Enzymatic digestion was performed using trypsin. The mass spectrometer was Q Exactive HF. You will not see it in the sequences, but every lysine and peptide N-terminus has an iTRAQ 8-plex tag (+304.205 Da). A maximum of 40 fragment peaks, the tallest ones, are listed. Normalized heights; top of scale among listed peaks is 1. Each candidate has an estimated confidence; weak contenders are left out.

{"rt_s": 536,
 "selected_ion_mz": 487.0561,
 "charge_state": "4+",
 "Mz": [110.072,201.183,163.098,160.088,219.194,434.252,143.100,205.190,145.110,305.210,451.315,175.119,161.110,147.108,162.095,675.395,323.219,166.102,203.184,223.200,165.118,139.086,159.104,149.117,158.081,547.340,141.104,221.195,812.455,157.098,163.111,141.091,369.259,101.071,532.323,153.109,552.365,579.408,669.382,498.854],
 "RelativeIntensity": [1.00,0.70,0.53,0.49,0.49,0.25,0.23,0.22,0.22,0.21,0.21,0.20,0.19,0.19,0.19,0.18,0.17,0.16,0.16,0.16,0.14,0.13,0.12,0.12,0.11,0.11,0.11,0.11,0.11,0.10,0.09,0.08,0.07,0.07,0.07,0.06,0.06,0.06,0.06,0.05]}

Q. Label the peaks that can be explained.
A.
451.315,y1 +K
498.854,y3²⁺ +LK
434.252,b1 +E
547.340,b2 +I
675.395,b3 +Q
812.455,b4 +H
101.071,immonium Q
110.072,immonium H
305.210,intact tag

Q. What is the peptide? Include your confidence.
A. EIQHHLKK (confident, 99%)

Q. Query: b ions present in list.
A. b1, b2, b3 and b4.

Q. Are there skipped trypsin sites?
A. Cleavage was missed after K7, for a total of 1.

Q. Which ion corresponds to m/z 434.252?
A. At m/z 434.252 the ion is b1, which denotes the first residue (E), charge 1+.

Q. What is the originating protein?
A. SH3 domain containing GRB2 like 2a, endophilin A1 (A0A3Q1FXW0), residues 153 to 160 (other genes whose proteins hold it: 8).